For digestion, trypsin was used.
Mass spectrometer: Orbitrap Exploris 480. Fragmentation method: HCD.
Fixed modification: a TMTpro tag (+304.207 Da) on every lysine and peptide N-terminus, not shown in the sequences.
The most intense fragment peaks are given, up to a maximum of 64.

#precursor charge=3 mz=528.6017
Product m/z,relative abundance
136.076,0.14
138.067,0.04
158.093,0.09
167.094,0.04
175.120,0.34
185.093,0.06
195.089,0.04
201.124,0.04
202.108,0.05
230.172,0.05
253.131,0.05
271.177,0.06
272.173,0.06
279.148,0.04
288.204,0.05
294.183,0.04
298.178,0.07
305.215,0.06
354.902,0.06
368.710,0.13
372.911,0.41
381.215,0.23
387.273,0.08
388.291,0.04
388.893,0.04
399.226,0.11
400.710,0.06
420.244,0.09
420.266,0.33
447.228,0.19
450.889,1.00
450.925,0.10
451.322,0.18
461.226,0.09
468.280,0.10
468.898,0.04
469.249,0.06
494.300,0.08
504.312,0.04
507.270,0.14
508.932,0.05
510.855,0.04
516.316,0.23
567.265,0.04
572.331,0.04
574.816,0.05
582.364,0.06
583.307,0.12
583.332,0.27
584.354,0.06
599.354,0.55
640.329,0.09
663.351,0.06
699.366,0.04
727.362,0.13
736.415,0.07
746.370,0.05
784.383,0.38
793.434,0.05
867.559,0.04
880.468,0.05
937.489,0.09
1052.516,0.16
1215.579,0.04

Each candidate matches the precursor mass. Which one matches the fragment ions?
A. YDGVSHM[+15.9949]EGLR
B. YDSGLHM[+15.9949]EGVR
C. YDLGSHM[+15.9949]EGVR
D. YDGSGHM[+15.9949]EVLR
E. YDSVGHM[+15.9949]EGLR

D = YDGSGHM[+15.9949]EVLR. Match counts for b and y ions: 5 for A, 4 for B, 3 for C, 12 for D and 4 for E.

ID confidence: 99%
Identified fragments: 175.120 y(1) | 288.204 y(2) | 387.273 y(3) | 516.316 y(4) | 663.351 y(5) | 400.710 y(6)^2 | 468.280 b(1) | 583.307 b(2) | 640.329 b(3) | 727.362 b(4) | 784.383 b(5) | 461.226 b(6)^2 | 158.093 y(1)-17 | 271.177 y(2)-17 | 599.354 y(5)-64 | 736.415 y(6)-64 | 368.710 y(6)-64^2 | 793.434 y(7)-64 | 880.468 y(8)-64 | 937.489 y(9)-64 | 1052.516 y(10)-64 | 699.366 a(4) | 507.270 parent-64^3 | 136.076 imm. Y | 305.215 tag ion